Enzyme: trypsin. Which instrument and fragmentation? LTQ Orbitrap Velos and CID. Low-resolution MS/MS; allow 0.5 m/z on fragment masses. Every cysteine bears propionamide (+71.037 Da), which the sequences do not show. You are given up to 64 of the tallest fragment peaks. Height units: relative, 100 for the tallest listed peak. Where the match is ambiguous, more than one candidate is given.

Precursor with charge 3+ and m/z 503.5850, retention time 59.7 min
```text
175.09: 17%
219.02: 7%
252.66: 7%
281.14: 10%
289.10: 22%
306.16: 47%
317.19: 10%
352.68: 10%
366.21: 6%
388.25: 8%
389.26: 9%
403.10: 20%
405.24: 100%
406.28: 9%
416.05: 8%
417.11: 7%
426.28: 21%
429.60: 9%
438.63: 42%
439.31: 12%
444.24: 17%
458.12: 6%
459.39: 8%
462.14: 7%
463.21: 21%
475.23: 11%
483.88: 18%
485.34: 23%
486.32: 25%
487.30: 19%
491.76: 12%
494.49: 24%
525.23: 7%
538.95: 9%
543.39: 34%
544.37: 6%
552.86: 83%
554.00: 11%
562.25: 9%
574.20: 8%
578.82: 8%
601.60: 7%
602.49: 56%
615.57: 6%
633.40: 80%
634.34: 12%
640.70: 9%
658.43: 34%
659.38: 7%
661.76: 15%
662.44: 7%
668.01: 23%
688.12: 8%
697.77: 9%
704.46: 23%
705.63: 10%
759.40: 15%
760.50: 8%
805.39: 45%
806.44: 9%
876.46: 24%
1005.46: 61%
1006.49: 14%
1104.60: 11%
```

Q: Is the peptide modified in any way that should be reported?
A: No reportable modification.

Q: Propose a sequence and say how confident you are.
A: VSGAEVDFAEVVMR [near certain, 99%]

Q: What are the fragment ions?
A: 175.09 (y1+), 306.16 (y2+), 405.24 (y3+), 252.66 (y4++), 633.40 (y5+), 317.19 (y5++), 704.46 (y6+), 352.68 (y6++), 483.88 (y8++), 661.76 (y12++), 444.24 (b5+), 543.39 (b6+), 658.43 (b7+), 805.39 (b8+), 403.10 (b8++), 876.46 (b9+), 438.63 (b9++), 1005.46 (b10+), 1104.60 (b11+), 552.86 (b11++), 602.49 (b12++), 668.01 (b13++), 388.25 (y3-NH3+), 486.32 (y4-H2O+), 525.23 (b6-H2O+), 494.49 (b10-H2O++), 426.28 (y7++ or b5-H2O+), 406.28 (y3+ isotope), 544.37 (b6+ isotope), 634.34 (y5+ isotope), 659.38 (b7+ isotope), 806.44 (b8+ isotope), 1006.49 (b10+ isotope)

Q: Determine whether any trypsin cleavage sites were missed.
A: No site was missed.

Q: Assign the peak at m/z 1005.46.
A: Ion b10+ is the peak at m/z 1005.46: the first 10 residues (VSGAEVDFAE), charge 1+.

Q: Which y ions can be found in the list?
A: y1, y2, y3, y4, y5, y6, y8 and y12.

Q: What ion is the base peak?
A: m/z 405.24 represents y3+, namely the last 3 residues (VMR), charge 1+.